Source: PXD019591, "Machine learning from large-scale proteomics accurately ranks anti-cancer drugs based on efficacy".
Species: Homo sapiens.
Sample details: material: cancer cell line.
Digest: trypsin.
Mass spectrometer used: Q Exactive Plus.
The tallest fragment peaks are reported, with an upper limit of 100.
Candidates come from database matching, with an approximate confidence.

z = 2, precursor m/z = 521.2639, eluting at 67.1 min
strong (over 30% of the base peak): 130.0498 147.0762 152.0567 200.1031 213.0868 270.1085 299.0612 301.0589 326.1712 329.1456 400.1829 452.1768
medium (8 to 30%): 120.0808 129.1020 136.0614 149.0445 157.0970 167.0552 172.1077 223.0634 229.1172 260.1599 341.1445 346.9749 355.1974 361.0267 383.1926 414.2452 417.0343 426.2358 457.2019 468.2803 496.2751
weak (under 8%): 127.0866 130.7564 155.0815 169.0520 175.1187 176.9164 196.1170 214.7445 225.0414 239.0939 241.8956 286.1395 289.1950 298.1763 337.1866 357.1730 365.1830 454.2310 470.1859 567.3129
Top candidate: (carb)-GVEAGPDLLQ - very likely
Formula: C44H72N12O17
Bond coverage: 6 of 9
Stretches of unproven order: G1-V2, P6-L8
Assignments: y1 147.08; y2 260.16; b2 200.10; b3 329.15; b4 400.18; b5 457.20; y1-NH3 130.05; y5-H2O 567.31; a2 172.11; int(GPD) 270.11; int(PDL) 326.17; int(AGPD) 341.14; int(GPDL) 383.19